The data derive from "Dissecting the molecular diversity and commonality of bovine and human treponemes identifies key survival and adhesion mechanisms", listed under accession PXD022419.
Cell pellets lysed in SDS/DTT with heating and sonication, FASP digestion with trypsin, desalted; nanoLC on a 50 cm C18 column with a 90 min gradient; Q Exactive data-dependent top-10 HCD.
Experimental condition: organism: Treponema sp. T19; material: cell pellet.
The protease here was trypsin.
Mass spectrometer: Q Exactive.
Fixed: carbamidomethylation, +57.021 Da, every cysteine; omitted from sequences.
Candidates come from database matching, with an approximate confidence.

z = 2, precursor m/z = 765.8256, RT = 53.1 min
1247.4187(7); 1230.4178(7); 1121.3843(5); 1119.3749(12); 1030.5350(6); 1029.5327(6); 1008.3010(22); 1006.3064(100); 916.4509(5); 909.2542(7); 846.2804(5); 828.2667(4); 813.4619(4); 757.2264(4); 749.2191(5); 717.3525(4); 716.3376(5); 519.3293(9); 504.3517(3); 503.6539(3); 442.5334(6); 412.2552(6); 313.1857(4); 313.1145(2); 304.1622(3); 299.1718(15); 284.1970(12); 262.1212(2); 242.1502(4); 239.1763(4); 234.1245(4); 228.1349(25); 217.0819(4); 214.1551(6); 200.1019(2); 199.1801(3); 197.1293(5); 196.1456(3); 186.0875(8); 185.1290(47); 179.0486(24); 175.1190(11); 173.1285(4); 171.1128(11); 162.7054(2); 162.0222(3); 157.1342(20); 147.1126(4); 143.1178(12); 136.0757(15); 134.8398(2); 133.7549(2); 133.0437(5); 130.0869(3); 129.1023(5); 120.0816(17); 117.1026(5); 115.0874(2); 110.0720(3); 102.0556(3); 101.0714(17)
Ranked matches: {"IAVQLPCSTCEAC with a sodium ion in place of a proton (+21.982 Da) (unlocalised)": "90%"}
From protein: Ion-translocating oxidoreductase complex subunit B (rnfB, A0AA87NND4)
Residues: 268-280
Measured neutral mass: 1529.637 Da
Identified fragments: 179.0486 y1 | 749.2191 y6 | 909.2542 y7 | 1006.3064 y8 | 1119.3749 y9 | 185.1290 b2 | 284.1970 b3 | 412.2552 b4 | 1230.4178 y10-NH3 | 157.1342 a2 | 143.1178 internal AV-CO | 171.1128 internal AV | 214.1551 internal QL-CO | 228.1349 internal VQ | 242.1502 internal QL | 299.1718 internal AVQ | 757.2264 internal PCSTCE[+21.9819] | 101.0714 Q immonium | 133.0437 C(cam) immonium